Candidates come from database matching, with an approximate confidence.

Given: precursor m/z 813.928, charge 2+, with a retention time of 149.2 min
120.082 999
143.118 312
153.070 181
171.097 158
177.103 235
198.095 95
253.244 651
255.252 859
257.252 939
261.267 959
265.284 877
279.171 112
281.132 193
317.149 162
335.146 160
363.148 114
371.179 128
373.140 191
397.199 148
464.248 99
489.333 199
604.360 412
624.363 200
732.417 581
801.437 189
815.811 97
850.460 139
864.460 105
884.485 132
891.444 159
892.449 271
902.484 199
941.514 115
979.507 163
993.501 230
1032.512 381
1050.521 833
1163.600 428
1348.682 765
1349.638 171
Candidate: [TMTpro]-LADQC[Carbamidomethyl]TGLQGFL
Reliability: 0.99
PTMs: a TMTpro tag on the N-terminus and carbamidomethylation on C5
Chemical formula: C65[13C]7H116N16[15N]2O22S
Calculated monoisotopic mass: 1625.8408 Da
Cleavages seen: 8 of 11
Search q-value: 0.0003
Precursor neutral mass: 1625.841 Da
Order not shown by the fragments: L1-A2, Q9-G10, F11-L12
Identified fragments:
ion	m/z
y2	279.171
y4	464.248
b2	489.333
b3	604.360
b4	732.417
b5	892.449
b6	993.501
b7	1050.521
b8	1163.600
b10	1348.682
b7-H2O	1032.512
F immonium	120.082

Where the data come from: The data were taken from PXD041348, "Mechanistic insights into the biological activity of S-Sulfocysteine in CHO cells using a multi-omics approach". This sample is of Cricetulus griseus origin. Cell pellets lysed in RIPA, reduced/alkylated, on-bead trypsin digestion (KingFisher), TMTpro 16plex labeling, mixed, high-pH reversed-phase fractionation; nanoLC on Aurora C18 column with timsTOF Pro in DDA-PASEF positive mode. Conditions of this sample: run type: fraction series; strain: CHO-K1 GS; material: cells; extract: tryptic peptides, high pH reversed-phase fraction; fraction: fraction 3. For digestion, trypsin was used. Instrument used: timsTOF Pro.